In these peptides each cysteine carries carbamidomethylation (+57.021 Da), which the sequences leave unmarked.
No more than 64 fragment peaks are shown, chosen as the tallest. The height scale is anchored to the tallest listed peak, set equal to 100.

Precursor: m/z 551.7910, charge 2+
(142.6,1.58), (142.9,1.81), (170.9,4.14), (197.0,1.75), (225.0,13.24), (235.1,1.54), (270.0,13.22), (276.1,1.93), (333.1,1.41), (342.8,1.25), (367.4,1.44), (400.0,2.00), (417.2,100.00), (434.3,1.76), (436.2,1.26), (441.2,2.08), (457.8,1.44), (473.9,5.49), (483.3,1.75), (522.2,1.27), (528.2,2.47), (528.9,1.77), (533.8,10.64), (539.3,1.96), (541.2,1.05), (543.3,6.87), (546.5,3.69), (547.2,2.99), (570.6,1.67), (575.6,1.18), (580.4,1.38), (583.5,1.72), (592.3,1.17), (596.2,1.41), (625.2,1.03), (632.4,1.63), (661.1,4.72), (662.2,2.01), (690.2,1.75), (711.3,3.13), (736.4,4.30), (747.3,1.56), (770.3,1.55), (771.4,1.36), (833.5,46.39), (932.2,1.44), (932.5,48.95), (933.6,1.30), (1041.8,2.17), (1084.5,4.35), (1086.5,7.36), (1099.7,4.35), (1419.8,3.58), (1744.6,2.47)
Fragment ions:
m/z 434.3: y4
m/z 736.4: y8
m/z 833.5: y9
m/z 932.5: y10
m/z 270.0: b3
m/z 417.2: y9++ or y4-NH3
m/z 933.6: y10 isotope
Best match: AVVPSGASTGTR
Reliability: almost certain
Mods: none; Precursor mass error: -9.4 ppm; Bonds covered: 4 of 11; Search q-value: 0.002; Protein: Enolase (eno, A0A975GL54); Residues: 35-46; Protein's organism: Desulfonema magnum

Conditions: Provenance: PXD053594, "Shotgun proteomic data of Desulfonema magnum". The sample under study is from Desulfonema magnum str. Montpellier. Conditions of this sample: material: cells; medium: phenylacetate; extract: whole-cell lysate, in-solution tryptic digest (shotgun). The protease used was trypsin. Source instrument: Bruker Daltonics amaZon series. Expect fragment mass errors of up to 0.5 m/z.